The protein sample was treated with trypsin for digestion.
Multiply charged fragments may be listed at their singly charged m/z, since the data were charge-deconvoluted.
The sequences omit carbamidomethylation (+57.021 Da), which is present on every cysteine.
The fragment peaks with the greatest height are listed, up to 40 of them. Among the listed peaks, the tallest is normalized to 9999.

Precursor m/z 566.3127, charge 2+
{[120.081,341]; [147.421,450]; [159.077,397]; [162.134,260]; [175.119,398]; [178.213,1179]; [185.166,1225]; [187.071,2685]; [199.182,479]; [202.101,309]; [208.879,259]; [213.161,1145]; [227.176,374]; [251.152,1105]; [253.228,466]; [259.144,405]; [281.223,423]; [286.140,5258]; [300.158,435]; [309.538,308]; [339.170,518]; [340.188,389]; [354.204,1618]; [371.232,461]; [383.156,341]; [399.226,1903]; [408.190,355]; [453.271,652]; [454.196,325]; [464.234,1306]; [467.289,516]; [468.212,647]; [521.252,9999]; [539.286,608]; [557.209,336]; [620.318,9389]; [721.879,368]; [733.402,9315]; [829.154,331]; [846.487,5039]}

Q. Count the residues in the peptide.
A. A total of 11 residues.

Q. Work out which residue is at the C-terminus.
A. Residue: arginine (R).

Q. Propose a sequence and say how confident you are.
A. {"GEVLLVGGMTR": "confident"}

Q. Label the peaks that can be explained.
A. 159.077 -> a2, 175.119 -> y1, 185.166 -> internal VL-CO, 187.071 -> b2, 199.182 -> internal LL-CO, 213.161 -> internal VL, 227.176 -> internal LL, 286.140 -> b3, 371.232 -> a4, 399.226 -> b4, 464.234 -> y4, 521.252 -> y5, 620.318 -> y6, 733.402 -> y7, 846.487 -> y8

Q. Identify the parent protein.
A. Heat shock 70 kDa protein cognate 5 (LOC118278928, A0A5Q0TYX6, Spodoptera frugiperda), residues 388 to 398 (shared; other genes: 3).

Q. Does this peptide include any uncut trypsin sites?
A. There are none.

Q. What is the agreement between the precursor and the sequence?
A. The theoretical value, m/z 566.3132, yields a relative error of -0.8 ppm.